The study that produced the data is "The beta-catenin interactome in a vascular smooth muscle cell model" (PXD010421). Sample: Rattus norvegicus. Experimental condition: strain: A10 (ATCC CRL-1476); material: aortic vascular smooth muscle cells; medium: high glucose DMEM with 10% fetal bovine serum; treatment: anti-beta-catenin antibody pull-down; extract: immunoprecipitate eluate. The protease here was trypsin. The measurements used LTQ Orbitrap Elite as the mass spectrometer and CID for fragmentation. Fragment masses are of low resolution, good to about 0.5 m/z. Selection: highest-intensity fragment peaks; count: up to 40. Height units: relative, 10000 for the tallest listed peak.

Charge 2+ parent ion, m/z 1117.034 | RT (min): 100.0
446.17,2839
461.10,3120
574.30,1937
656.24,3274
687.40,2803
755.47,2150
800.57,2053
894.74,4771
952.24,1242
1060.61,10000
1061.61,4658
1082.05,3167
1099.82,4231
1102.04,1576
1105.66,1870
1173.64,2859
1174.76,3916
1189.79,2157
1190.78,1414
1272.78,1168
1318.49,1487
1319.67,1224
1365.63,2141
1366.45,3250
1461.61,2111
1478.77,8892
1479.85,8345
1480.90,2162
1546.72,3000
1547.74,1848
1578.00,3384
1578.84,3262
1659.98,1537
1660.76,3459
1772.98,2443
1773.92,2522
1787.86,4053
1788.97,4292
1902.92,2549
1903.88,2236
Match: (+57.02)-C(+57.02)IDPIVC(+57.02)EEPYLLIGDNR (prob. 75%)
Ions assigned: 461.10 (y4), 574.30 (y5), 687.40 (y6), 800.57 (y7), 1060.61 (y9), 1189.79 (y10), 1318.49 (y11), 1478.77 (y12), 1578.00 (y13), 1787.86 (y15), 894.74 (y15 2+), 1902.92 (y16), 952.24 (y16 2+), 446.17 (b3), 656.24 (b5), 755.47 (b6), 1173.64 (b9), 1546.72 (b12), 1659.98 (b13), 1772.98 (b14), 1461.61 (y12-NH3), 1061.61 (y9 13C), 1190.78 (y10 13C), 1319.67 (y11 13C), 1479.85 (y12 13C), 1547.74 (b12 13C), 1578.84 (y13 13C), 1773.92 (b14 13C), 1788.97 (y15 13C), 1903.88 (y16 13C)